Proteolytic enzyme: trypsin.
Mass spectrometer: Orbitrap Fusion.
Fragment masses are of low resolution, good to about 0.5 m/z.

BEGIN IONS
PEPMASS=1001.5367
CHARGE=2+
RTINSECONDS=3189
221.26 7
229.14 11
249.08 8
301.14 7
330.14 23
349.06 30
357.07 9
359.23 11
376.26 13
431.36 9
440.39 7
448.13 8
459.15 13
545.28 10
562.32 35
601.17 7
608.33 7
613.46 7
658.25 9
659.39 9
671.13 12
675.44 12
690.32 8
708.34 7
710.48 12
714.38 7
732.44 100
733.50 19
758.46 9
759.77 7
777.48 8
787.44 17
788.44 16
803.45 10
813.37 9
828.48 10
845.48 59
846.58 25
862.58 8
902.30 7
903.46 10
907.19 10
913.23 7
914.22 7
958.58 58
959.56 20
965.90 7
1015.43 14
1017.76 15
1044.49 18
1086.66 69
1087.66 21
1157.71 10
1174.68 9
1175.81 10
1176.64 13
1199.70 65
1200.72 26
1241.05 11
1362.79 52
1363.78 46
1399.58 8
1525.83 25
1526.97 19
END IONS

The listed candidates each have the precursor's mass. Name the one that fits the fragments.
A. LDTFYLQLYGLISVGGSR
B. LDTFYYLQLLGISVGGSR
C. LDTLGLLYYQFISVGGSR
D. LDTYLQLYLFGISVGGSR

B
Matched b and y ions stand at 10 for A, 15 for B, 6 for C and 7 for D.

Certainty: confident
Explained peaks:
732.44: y8
1086.66: y11
1199.70: y12
845.48: y9
958.58: y10
1362.79: y13
1363.78: y13 iso1
562.32: y6
1200.72: y12 iso1
1525.83: y14
846.58: y9 iso1
330.14: b3
1087.66: y11 iso1
959.56: y10 iso1
1526.97: y14 iso1
733.50: y8 iso1
1044.49: b8
376.26: y4
459.15: b4-18
675.44: y7
229.14: b2
359.23: y4-17
545.28: y6-17
803.45: b6
1157.71: b9
828.48: y9-17
714.38: y8-18
301.14: y3-18